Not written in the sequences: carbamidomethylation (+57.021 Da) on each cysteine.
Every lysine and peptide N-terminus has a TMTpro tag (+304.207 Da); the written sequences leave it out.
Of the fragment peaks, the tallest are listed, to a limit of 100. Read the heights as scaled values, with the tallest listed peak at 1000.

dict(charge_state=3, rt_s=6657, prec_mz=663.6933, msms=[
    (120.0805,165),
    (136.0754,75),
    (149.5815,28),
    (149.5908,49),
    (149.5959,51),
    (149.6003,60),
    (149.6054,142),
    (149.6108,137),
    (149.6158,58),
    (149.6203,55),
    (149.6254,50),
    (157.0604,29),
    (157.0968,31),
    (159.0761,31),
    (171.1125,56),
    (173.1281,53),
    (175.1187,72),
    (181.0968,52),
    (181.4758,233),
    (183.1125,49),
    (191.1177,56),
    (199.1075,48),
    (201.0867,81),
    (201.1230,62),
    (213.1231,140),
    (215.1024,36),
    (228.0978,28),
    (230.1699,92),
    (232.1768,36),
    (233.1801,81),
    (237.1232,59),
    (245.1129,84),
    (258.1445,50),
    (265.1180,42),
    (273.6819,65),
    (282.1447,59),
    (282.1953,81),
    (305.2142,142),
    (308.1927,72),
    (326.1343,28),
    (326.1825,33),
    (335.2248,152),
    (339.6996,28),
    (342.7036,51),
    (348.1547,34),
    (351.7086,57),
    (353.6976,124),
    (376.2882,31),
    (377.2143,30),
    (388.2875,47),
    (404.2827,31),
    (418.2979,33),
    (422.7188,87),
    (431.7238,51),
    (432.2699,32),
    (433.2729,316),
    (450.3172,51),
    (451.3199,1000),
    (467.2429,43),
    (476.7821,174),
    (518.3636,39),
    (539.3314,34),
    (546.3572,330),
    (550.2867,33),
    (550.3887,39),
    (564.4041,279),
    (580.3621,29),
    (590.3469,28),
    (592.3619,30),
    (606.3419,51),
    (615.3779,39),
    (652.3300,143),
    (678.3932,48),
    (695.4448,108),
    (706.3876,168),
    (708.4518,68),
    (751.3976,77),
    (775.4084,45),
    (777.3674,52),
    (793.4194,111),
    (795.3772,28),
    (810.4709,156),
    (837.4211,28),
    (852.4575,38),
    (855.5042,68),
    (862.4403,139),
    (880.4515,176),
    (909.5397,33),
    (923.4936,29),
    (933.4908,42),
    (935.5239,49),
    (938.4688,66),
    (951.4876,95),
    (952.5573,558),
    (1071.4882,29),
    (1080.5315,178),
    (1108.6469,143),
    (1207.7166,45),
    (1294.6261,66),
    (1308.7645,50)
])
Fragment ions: 451.3199 -> y1, 564.4041 -> y2, 695.4448 -> y3, 810.4709 -> y4, 909.5397 -> y5, 433.2729 -> b1, 546.3572 -> b2, 706.3876 -> b3, 793.4194 -> b4, 880.4515 -> b5, 951.4876 -> b6, 1080.5315 -> b7, 1294.6261 -> b9, 775.4084 -> b4-H2O, 862.4403 -> b5-H2O, 518.3636 -> a2, 678.3932 -> a3, 852.4575 -> a5, 923.4936 -> a6, 305.2142 -> cleaved tag
Leading candidate: QLCSSAEVDMIK, 0.99
Modifications: only the fixed ones
Chemical formula: C72[13C]14H147N17[15N]4O27S2
Theoretical neutral mass: 1988.0568 Da
Matched intensity: 39%
Bond coverage: 11 of 11
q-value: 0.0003
Order not shown by the fragments: none

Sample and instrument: Species listed for the study: Homo sapiens and Mus musculus. Experimental condition: run type: fraction series; material: hippocampus; tmt channels: wild type and Crbn knockout mice (4 each); fraction: 4. Digestion protease: trypsin. Peptides were fragmented with HCD and the spectra were recorded on Orbitrap Eclipse.